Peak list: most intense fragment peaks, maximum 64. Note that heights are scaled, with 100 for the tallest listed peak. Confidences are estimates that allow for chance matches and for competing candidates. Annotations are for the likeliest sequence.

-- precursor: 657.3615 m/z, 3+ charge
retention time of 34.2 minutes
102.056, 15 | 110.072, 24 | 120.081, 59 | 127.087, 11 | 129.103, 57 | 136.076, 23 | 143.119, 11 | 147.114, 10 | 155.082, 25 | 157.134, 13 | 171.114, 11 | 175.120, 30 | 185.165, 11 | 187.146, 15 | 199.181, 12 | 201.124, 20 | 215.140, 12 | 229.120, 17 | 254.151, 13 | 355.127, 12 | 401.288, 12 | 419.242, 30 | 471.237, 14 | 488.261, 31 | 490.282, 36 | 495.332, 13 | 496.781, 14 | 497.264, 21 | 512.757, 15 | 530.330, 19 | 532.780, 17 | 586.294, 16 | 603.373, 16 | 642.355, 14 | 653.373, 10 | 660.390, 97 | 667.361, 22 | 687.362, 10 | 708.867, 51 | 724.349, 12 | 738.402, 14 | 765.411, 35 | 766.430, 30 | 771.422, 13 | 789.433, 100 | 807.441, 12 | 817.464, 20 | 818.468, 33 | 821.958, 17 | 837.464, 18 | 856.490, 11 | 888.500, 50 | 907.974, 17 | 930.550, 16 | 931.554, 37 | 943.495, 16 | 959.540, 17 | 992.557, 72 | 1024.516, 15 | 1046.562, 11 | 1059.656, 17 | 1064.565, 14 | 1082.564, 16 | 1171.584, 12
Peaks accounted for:
175.120 y1
419.242 y3
490.282 y4
603.373 y5
660.390 y6
789.433 y7
888.500 y8
959.540 y9
1046.562 y10
171.114 b2
471.237 b4
667.361 b6
766.430 b7
837.464 b8
1082.564 b11
771.422 y7-H2O
497.264 b10-H2O 2+
1064.565 b11-H2O
532.780 b11-H2O 2+
143.119 a2
201.124 int. VE-CO
229.120 int. VE
102.056 immonium E
110.072 immonium H
136.076 immonium Y
Assignment: LGHYPVVASSAVEGIAMLR - 99%
Mods: none; Chemical formula: C88H144N24O25S; Share of listed intensity explained: 45%; Protein: Sensory/regulatory protein RpfC (DVU_3045, Q726R1); Organism: Nitratidesulfovibrio vulgaris; Neutral mass: 1969.063 Da; Order not shown by the fragments: L1-G2, H3-Y4, P5-V6, M17-L18
Further peaks fit a co-eluting peptide: GKHITVTDGDFVEAGDLLTEGHPELHDILR (5+), giving y3 401.288, y5 653.373, y8 992.557, b10 1024.516, b11 1171.584

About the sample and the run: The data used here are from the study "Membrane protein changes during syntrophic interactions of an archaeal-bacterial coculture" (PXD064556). The study's record names Nitratidesulfovibrio vulgaris str. Hildenborough and Methanococcus maripaludis S2. For digestion, trypsin was used. Precursors were fragmented using HCD; instrument: Orbitrap Exploris 480.